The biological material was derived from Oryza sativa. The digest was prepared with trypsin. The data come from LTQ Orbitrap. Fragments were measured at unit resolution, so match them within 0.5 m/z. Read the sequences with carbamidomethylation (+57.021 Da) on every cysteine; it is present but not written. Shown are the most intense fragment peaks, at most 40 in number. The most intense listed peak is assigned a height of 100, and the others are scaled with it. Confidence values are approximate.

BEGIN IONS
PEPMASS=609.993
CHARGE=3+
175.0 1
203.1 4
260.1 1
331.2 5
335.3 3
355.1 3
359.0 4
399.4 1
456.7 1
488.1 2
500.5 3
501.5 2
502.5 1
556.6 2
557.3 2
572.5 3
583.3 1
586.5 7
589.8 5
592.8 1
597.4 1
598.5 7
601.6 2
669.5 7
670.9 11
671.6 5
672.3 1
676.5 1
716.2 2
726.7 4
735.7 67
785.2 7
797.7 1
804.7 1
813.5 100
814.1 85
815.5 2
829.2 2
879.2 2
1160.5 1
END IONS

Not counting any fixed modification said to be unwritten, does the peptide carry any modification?
No, none to report.

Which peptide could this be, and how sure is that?
AMGVELDLSDKPAGLGVR, 99%

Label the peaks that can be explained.
203.1	b2
331.2	y3
335.3	y7++
500.5	y10++
557.3	y11++
572.5	y6
586.5	y17+++
669.5	y7
670.9	y13++
735.7	y14++
785.2	y15++
813.5	y16++

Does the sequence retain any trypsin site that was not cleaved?
None were missed.

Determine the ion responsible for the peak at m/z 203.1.
The peak at m/z 203.1 comes from b2, that is, the first 2 residues (AM), charge 1+.

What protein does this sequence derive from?
Peroxiredoxin-2E-1, chloroplastic (PRXIIE-1, Q69TY4), residues 179 to 196 (other genes whose proteins hold it: 1).